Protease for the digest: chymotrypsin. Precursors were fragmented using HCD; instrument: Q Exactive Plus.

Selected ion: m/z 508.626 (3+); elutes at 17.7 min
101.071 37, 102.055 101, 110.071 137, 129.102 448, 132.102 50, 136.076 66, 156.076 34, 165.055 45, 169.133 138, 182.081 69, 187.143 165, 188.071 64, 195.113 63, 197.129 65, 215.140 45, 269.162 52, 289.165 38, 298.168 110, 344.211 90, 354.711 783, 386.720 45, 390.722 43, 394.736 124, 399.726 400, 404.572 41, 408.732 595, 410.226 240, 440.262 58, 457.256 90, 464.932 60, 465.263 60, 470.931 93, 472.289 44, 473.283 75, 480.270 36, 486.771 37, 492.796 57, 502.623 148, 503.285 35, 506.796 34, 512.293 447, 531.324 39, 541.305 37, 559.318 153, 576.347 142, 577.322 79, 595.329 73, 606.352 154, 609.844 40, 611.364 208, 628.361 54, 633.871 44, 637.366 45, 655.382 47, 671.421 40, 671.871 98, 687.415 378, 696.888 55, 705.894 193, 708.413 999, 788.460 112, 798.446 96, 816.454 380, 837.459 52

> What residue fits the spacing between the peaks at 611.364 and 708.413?
The difference is 97.049, which corresponds to proline (P), residue mass 97.053.

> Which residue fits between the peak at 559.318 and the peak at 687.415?
The gap is 128.097, which matches lysine (K), residue mass 128.095.

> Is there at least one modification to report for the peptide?
Nope.

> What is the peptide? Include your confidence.
TLRTSKEPVSRHL (99%)

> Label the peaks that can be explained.
E immonium = 102.06; H immonium = 110.07; y1 = 132.10; a2 = 187.14; b2-H2O = 197.13; b2 = 215.14; y2 = 269.16; b6²⁺ = 344.21; y6²⁺ = 354.71; b7-H2O²⁺ = 399.73; b7²⁺ = 408.73; y7-H2O²⁺ = 410.23; internal PVSR = 440.26; b8²⁺ = 457.26; b4 = 472.29; internal RTSK = 473.28; internal VSRH = 480.27; precursor-H2O³⁺ = 502.62; b9²⁺ = 506.80; y4 = 512.29; a5 = 531.32; b5-H2O = 541.31; b5 = 559.32; y10²⁺ = 577.32; y5 = 611.36; b11²⁺ = 628.36; b6 = 687.42; b12²⁺ = 696.89; y6 = 708.41; a7 = 788.46; b7-H2O = 798.45; b7 = 816.45; y7 = 837.46

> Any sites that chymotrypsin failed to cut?
1 found, after L2.

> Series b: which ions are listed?
b2, b4, b5, b6, b7, b8, b9, b11 and b12.